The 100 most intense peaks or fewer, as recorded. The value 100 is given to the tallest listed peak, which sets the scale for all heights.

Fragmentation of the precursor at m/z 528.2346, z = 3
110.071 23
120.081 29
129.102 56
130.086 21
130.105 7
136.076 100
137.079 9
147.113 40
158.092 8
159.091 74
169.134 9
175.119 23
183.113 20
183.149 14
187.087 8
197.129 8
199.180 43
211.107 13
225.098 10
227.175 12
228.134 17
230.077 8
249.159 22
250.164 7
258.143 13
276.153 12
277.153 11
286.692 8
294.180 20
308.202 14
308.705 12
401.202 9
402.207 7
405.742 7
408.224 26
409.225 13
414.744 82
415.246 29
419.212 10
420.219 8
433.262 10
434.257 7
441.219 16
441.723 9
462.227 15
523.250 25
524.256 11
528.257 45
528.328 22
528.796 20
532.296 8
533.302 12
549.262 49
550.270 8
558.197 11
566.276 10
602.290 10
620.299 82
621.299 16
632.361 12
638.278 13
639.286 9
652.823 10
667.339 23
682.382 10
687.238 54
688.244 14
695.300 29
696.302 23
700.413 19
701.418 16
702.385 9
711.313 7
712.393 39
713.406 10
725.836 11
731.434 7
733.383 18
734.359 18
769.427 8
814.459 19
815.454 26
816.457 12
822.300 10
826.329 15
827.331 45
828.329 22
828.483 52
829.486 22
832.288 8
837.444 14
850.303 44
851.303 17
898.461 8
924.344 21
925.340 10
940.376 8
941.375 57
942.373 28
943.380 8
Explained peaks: 175.119 y(1) | 462.227 y(4) | 549.262 y(5) | 620.299 y(6) | 733.383 y(7) | 225.098 b(2) | 558.197 b(5) | 687.238 b(6) | 850.303 b(7) | 158.092 y(1)-NH3 | 602.290 y(6)-H2O | 832.288 b(7)-H2O | 110.071 H immonium | 136.076 Y immonium | 137.079 Y immonium M+1 | 550.270 y(5) M+1 | 621.299 y(6) M+1 | 688.244 b(6) M+1 | 851.303 b(7) M+1
Best candidate: HSSDMEYLASSAER (prob. 0.90)
Formula: C64H99N19O26S
Monoisotopic mass: 1581.6729 Da
Precursor error: +5.7 ppm
Intensity explained: 25%
Bonds covered: 8 of 13
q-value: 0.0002
Protein: Ribonuclease R (rnr, A0A1H4KZ62)
Position in protein: 615-628
Neutral mass: 1581.682 Da
Order taken from the database: H1-S2, S3-M5, S11-E13

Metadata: Source species: Maribacter sp. MAR_2009_72. Cells pelleted, bead-beating lysis, short SDS-PAGE run, in-gel trypsin digestion, C18 desalting; EASY-nLC 1200 with self-packed C18 column, 85 min gradient, Q Exactive HF data-dependent top 15 acquisition, label-free quantification. Sample details: strain: MAR_2009_72 (DSM 29384); material: cells; medium: HaHa_100V with 0.3 g/L casamino acids; treatment: galactose; dose: 2 g/L; time: harvest at OD600 0.25. Digestion protease: trypsin. MS instrument: Q Exactive HF | fragmentation: HCD.